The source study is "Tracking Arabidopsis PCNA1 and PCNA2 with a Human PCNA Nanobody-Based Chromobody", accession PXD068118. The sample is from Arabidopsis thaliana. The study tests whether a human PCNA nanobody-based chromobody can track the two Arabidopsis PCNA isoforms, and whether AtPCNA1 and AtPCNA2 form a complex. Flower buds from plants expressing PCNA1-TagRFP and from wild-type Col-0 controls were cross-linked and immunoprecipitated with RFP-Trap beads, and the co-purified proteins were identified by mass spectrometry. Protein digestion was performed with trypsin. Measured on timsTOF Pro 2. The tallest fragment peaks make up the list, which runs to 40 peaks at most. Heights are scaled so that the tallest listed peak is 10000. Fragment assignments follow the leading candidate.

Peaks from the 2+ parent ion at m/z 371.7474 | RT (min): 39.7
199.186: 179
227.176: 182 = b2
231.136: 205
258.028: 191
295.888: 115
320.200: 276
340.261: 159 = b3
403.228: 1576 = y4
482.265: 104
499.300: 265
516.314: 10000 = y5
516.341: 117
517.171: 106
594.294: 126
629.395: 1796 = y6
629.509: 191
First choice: LLLANAK
Posterior probability: 90%
PTMs: none | Error: +7.2 ppm | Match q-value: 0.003 | Precursor neutral mass: 741.480 Da | Peptide ends: one end was not made by the enzyme | Order not fixed by the main ion series: A4-K7